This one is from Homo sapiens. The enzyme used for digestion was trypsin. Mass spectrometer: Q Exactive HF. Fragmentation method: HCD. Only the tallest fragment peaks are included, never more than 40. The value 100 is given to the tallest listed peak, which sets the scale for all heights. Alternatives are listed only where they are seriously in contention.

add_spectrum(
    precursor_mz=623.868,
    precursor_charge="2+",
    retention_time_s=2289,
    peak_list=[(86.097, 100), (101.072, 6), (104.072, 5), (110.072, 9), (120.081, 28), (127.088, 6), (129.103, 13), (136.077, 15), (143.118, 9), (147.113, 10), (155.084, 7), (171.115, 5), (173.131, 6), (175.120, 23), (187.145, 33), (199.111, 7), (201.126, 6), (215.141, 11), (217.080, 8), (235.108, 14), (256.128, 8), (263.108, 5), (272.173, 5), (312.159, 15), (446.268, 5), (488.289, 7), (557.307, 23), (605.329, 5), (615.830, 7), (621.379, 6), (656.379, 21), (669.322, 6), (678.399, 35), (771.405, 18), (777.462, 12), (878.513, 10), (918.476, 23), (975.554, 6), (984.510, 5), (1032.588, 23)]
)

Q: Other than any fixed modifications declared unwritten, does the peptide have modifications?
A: None.

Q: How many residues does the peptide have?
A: It contains 12 residues.

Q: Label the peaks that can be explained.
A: immonium L/I (86.097) | GP-CO internal (127.088) | immonium Y (136.077) | LG-CO internal (143.118) | GP internal (155.084) | LG internal (171.115) | TV-CO internal (173.131) | y1 (175.120) | a2 (187.145) | PT internal (199.111) | TV internal (201.126) | b2 (215.141) | y9++ (488.289) | y5 (621.379) | y6 (678.399) | y7 (777.462) | y8 (878.513) | y9 (975.554) | y10 (1032.588)

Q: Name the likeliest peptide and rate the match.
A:
1. TLGPTVGGLLYR (confidence 99%)

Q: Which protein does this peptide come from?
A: Solute carrier family 67 member A1 (SLC67A1, Q96BI1), residues 378 to 389.

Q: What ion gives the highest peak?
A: m/z 86.097, ion immonium L/I, the immonium ion of leucine or isoleucine.

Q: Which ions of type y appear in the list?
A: y1, y5, y6, y7, y8, y9 and y10.